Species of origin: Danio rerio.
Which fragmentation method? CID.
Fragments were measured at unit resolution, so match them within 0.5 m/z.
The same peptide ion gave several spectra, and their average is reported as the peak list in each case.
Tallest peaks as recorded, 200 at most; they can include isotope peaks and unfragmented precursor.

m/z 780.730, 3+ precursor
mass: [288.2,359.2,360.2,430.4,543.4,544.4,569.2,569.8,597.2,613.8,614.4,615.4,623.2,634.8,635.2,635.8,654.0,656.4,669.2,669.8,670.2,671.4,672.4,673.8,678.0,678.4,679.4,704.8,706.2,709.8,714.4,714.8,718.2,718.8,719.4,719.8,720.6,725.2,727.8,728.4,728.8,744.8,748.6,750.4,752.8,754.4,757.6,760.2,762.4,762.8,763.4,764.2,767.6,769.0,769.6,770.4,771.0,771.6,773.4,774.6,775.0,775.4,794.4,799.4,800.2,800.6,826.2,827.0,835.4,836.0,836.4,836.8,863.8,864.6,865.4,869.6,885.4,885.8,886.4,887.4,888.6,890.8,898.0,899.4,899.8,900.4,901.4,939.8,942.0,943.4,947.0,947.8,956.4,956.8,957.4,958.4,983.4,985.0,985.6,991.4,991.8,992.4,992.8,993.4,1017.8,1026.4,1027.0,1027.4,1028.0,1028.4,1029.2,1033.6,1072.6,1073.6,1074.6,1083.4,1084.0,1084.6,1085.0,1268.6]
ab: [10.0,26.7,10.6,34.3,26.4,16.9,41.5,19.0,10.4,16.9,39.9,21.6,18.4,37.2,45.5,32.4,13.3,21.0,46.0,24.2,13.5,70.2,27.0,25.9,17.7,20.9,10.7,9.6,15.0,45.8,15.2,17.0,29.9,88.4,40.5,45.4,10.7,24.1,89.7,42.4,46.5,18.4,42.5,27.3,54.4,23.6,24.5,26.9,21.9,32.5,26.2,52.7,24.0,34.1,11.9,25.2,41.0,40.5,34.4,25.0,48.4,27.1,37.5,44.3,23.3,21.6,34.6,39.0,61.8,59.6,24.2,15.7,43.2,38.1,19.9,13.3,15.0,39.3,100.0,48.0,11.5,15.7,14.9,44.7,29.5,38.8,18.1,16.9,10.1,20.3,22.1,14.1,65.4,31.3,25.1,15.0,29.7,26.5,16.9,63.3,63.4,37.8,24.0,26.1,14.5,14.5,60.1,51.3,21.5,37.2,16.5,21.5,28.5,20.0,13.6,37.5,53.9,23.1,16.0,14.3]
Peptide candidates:
  YDLAAHHSELMSVSQGAIAALR (confident)
Mods: none | Elemental formula: C101H162N30O32S | Calculated mass: 2339.1692 Da | Explained intensity: 32% | Order not fixed by the main ion series: Y1-L10
Annotated peaks: y2 288.2, y3 359.2, y4 430.4, y5 543.4, b10^2 569.2, y6 614.4, b11^2 635.2, y7 671.4, y7+i 672.4, b12^2 678.4, b13^2 727.8, b14^2 771.6, precursor-H2O^3 775.0, y8 799.4, y16^2 or b15^2 835.4, b16^2 863.8, y9 886.4, y9+i 887.4, b17^2 899.4, b18^2 956.4, y10 985.6, b19^2 991.8, b20^2 1027.0, y11 1072.6, y11+i 1073.6, b21^2 1084.0, b11 1268.6